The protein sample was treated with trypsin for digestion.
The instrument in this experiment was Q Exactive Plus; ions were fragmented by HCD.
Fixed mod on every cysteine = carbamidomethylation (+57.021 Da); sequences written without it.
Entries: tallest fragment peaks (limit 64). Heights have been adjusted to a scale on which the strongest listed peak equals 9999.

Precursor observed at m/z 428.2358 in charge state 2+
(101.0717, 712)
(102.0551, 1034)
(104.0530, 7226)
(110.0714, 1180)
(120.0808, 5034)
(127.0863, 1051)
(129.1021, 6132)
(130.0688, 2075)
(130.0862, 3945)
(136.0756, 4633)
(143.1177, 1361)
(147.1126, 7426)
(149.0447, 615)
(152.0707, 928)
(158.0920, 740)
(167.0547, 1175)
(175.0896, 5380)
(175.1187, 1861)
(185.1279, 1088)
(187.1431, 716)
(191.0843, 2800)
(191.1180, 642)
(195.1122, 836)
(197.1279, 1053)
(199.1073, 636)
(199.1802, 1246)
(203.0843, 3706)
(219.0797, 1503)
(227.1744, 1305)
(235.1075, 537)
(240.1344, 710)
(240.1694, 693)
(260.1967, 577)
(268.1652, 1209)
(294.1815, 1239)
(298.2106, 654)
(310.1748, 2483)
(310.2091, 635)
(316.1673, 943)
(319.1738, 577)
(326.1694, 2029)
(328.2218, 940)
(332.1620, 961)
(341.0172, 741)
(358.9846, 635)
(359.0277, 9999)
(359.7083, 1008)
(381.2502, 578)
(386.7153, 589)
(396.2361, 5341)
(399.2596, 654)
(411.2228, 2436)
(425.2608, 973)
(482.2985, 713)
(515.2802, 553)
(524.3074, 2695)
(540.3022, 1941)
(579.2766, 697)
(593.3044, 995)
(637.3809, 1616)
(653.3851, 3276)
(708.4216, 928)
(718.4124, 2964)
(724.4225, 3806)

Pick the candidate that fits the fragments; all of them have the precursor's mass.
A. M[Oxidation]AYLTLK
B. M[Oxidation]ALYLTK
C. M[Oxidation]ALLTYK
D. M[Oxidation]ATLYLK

M[Oxidation]ALLTYK, choice C.

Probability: 0.99
What each peak is:
mz,ion
147.1126,y(1)+
310.1748,y(2)+
411.2228,y(3)+
524.3074,y(4)+
637.3809,y(5)+
708.4216,y(6)+
219.0797,b(2)+
332.1620,b(3)+
129.1021,y(1)-H2O+
130.0862,y(1)-NH3+
268.1652,b(3)-CH4SO+
381.2502,b(4)-CH4SO+
482.2985,b(5)-CH4SO+
191.0843,a(2)+
396.2361,prec-CH4SO++
298.2106,internal ALL
310.2091,internal LLT-H2O
328.2218,internal LLT
399.2596,internal ALLT
104.0530,imm(M)
136.0756,imm(Y)